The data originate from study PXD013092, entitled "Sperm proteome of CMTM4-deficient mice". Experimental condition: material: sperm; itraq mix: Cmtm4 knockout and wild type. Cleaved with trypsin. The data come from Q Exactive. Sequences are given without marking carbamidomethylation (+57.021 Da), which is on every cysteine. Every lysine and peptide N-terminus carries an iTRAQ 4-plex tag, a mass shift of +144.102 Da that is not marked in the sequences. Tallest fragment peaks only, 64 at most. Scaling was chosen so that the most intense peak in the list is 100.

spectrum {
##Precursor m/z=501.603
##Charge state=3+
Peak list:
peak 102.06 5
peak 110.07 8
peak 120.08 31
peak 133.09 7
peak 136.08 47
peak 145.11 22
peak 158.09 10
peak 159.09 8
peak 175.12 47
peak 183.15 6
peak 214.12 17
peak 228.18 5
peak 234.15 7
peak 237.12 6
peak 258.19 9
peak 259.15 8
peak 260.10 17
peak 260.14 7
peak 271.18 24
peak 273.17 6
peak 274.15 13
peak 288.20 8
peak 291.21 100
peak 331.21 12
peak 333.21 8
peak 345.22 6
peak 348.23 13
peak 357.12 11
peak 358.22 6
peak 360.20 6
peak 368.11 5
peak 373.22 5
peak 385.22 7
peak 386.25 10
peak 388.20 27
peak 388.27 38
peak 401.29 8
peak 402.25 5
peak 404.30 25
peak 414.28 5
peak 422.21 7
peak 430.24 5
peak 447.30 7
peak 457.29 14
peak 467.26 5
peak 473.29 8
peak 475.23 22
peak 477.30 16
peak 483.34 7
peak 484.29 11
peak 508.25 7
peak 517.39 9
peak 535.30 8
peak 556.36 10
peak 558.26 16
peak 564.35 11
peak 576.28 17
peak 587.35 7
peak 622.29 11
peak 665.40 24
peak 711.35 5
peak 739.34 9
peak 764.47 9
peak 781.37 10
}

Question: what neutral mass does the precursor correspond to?
With 1.00728 as the proton mass, (m/z − 1.00728) × 3 = 1501.787 Da.

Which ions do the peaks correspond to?
175.12,y1
288.20,y2
401.29,y3
564.35,y4
665.40,y5
764.47,y6
273.17,b2
360.20,b3
475.23,b4
576.28,b5
739.34,b6
158.09,y1-17
271.18,y2-17
558.26,b5-18
711.35,a6
136.08,Imm-Y
145.11,intact tag

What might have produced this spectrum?
GASDTYVTYLIR
Estimated probability: 99%

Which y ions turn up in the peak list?
y1, y2, y3, y4, y5 and y6.

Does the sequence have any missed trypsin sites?
Count: 0.

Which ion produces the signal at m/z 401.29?
The annotation at m/z 401.29 is y3, which stands for the last 3 residues (LIR), charge 1+.